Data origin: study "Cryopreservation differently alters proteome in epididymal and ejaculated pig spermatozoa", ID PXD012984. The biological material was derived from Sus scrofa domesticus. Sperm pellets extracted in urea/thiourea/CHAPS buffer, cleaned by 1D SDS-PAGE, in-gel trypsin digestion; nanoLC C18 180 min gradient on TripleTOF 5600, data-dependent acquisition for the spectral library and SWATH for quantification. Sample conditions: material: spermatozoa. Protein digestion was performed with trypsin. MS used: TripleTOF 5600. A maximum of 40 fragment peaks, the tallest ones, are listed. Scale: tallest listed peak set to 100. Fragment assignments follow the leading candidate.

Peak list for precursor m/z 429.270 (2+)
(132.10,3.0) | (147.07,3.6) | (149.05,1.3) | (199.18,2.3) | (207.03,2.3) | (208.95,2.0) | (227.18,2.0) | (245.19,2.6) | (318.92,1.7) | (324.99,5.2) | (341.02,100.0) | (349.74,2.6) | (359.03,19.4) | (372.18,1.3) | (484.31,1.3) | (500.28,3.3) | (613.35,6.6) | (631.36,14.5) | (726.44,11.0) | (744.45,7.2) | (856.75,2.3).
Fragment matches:
132.10: y1 +I
245.19: y2 +L
631.36: y5 +KEE
744.45: y6 +L
227.18: b2 +LL
484.31: b4 +KE
613.35: b5 +E
726.44: b6 +L
199.18: a2
Candidate sequences:
1. LLKEELI | 95%
Theoretical neutral mass: 856.5270 Da
Share of listed intensity explained: 26%
Cleavages seen: 5 of 6
Neutral mass: 856.525 Da